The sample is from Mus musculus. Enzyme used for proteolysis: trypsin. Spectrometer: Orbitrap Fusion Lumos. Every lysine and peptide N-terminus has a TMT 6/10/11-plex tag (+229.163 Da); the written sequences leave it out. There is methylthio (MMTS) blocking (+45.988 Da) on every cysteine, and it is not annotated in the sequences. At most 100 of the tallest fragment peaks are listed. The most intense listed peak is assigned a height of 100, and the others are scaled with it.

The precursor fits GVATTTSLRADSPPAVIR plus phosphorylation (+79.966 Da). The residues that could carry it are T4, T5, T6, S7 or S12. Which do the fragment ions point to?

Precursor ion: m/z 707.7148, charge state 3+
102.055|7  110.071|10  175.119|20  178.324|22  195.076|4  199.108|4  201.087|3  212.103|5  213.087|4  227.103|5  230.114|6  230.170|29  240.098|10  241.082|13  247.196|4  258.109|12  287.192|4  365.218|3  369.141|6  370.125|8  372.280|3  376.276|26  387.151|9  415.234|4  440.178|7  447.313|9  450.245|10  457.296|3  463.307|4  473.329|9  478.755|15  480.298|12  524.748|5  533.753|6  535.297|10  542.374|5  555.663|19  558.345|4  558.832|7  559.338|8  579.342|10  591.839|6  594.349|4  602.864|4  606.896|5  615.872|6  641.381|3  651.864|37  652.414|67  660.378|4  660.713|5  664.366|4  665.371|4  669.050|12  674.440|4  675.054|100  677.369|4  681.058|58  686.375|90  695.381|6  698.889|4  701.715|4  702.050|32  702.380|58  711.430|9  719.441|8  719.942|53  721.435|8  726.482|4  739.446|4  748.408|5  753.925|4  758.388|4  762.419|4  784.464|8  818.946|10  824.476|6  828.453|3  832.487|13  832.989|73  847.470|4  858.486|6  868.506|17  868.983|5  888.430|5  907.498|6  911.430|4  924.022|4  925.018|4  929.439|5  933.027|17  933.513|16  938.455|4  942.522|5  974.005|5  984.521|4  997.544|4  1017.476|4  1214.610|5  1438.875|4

The modification lies on S12, hence GVATTTSLRADS(ph)PPAVIR. Placement on S12 fits b9++ at 558.832, b11++ at 651.864 and b7 at 847.470; placement on S7 does not. The observation of b9++ at 558.832, b11++ at 651.864 and b7 at 847.470 is consistent with S12 and inconsistent with T6. Putting the modification on S12 matches b9++ at 558.832, b11++ at 651.864 and b7 at 847.470; putting it on T5 does not.

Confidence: 0.99
Peak annotations: y1 175.119 | y6 652.414 | b1 287.192 | b3 457.296 | b4 558.345 | b7 847.470 | b9++ 558.832 | b10++ 594.349 | b11++ 651.864 | b17++ 974.005 | y7-H3PO4 721.435 | y9-H3PO4 907.498 | y17-H3PO4++ 868.983 | b5-H2O 641.381 | b12-H3PO4++ 686.375 | b15-H3PO4++ 818.946 | b17-H3PO4++ 925.018 | p-H3PO4+++ 675.054 | p-H2O+++ 701.715 | internal-PPAV 365.218 | intact tag 230.170 | b9++ isotope 559.338